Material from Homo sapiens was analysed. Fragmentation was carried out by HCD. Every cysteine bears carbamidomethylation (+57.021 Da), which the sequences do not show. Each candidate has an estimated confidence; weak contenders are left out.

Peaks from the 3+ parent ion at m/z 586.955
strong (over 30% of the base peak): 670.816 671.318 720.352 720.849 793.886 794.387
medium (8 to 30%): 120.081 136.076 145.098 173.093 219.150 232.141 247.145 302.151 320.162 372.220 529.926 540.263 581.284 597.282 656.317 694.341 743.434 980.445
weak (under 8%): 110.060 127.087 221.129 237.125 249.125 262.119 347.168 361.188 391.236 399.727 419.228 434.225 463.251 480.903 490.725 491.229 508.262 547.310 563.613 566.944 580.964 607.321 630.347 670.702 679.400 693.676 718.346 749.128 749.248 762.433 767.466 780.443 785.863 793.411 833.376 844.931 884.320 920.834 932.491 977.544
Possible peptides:
  ATFVFNVFDENKDGR | 0.99
Modifications: none
Chemical formula: C79H115N21O25
Share of listed intensity explained: 70%
Cleavages seen: 10 of 14
Source protein: Neuronal calcium sensor 1 (NCS1, P62166)
Species: Homo sapiens
Measured neutral mass: 1757.843 Da
Residues the ladder does not order: A1-T2, E10-K12, G14-R15
What each peak is: 120.081 -> F immonium, 145.098 -> a2, 173.093 -> b2, 219.150 -> FV-CO internal, 221.129 -> TF-CO internal, 232.141 -> y2, 247.145 -> FV internal, 249.125 -> TF internal, 262.119 -> FN internal, 302.151 -> b3-H2O, 320.162 -> b3, 347.168 -> y3, 361.188 -> VFN internal, 391.236 -> a4, 419.228 -> b4, 490.725 -> y8++, 540.263 -> y9++, 581.284 -> precursor-NH3+++, 597.282 -> y10++, 670.816 -> y11++, 671.318 -> y11++ M+1, 718.346 -> y6, 720.352 -> y12++, 720.849 -> y12++ M+1, 793.886 -> y13++, 833.376 -> y7, 980.445 -> y8